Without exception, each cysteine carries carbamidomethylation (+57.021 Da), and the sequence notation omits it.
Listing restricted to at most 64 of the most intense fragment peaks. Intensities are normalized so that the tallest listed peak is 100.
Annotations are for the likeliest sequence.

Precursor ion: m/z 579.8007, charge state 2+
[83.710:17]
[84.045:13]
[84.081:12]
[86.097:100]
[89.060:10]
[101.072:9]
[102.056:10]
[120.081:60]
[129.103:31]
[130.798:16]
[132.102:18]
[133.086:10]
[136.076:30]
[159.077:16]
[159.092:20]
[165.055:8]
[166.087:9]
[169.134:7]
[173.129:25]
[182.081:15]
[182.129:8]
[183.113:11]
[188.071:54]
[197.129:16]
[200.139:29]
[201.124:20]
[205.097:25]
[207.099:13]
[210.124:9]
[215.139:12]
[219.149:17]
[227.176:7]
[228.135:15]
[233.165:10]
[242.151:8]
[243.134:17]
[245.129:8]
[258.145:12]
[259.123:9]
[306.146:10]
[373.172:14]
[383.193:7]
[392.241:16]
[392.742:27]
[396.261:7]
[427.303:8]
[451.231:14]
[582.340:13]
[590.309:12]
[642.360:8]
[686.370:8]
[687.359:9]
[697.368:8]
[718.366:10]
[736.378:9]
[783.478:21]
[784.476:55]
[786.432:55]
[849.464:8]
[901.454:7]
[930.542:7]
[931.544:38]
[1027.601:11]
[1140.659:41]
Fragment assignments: 84.081 -> imm K-NH3; 159.077 -> b2+; 159.092 -> imm W; 205.097 -> y1+; 258.145 -> b3+; 373.172 -> b4+; 451.231 -> y7++; 590.309 -> y4+; 786.432 -> y6+; 901.454 -> y7+
Proposed peptide: TGVDPVAKWW (prob. 99%)
Modified residues: none
Calculated monoisotopic mass: 1157.5869 Da
Protein's organism: Homo sapiens
Observed mass: 1157.587 Da

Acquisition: The sample derives from Homo sapiens. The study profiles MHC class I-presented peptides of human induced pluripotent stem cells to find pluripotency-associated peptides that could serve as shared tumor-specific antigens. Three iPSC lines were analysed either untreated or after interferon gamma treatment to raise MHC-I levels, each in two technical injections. Sample details: strain: Fibro-iPSC; material: cells; treatment: interferon gamma; dose: 40 ng/mL; time: 72 hours; extract: MHC class I immunoprecipitation (W6/32). Peptides analyzed as is, no protease digest. Mass spectrometer: Q Exactive HF.